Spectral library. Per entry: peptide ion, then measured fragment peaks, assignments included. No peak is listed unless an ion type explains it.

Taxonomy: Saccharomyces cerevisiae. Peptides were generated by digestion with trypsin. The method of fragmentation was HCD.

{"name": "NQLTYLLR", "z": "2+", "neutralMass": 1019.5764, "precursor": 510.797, "data": [[101.072, 8, "imm(Q)"], [136.076, 49, "imm(Y)"], [175.119, 45, "y1"], [226.084, 39, "b2-NH3"], [243.110, 45, "b2"], [288.204, 13, "y2"], [356.194, 9, "b3"], [401.290, 24, "y3"], [564.354, 34, "y4"], [665.400, 94, "y5"], [778.488, 100, "y6"]]}
Posterior probability: 0.99

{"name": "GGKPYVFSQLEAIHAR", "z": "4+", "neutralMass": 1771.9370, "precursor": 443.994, "data": [[101.071, 7, "imm(Q)"], [102.056, 5, "imm(E)"], [110.072, 7, "imm(H)"], [120.081, 100, "imm(F)"], [136.077, 9, "imm(Y)"], [175.120, 10, "y1"], [339.691, 4, "y6-H2O 2+"], [383.216, 6, "y3"], [460.759, 6, "y8-NH3 2+"], [496.303, 5, "y4"], [503.267, 11, "b5"], [567.333, 15, "y5"], [602.334, 11, "b6"], [696.379, 14, "y6"], [809.465, 11, "y7"]]}
Posterior probability: 0.99

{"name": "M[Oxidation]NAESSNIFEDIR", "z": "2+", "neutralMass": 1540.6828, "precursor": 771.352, "data": [[120.081, 54, "imm(F)"], [175.120, 37, "y1"], [198.088, 18, "b2-CH4SO"], [262.087, 70, "b2"], [269.125, 16, "b3-CH4SO"], [288.204, 100, "y2"], [316.098, 22, "b3-NH3"], [333.124, 49, "b3"], [403.231, 12, "y3"], [532.274, 16, "y4"], [679.343, 52, "y5"], [792.427, 22, "y6"], [906.468, 23, "y7"], [993.505, 47, "y8"], [1080.535, 94, "y9"], [1209.586, 69, "y10"], [1280.608, 45, "y11"]]}
Posterior probability: 0.99